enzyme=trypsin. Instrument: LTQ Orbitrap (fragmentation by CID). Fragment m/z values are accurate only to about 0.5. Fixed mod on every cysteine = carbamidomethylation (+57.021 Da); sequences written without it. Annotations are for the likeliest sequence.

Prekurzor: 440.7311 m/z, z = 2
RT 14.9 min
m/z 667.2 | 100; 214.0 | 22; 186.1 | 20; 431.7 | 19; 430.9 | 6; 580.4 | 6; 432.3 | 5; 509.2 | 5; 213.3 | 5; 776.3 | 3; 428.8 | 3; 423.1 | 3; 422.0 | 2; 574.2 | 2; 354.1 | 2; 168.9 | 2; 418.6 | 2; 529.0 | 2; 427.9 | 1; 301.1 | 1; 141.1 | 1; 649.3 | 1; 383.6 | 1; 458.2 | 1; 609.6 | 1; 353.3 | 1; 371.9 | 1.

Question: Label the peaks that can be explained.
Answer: [(186.1, "a2"), (214.0, "b2"), (301.1, "b3"), (354.1, "b4-H2O"), (431.7, "precursor-H2O 2+"), (509.2, "y5"), (580.4, "y6"), (649.3, "y7-H2O"), (667.2, "y7")]

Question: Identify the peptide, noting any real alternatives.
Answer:
- NVSAGSFAK (confidence 99%)

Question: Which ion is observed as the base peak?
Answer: You are looking at y7 at m/z 667.2, which corresponds to the last 7 residues (SAGSFAK), charge 1+.

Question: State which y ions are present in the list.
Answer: y5, y6 and y7.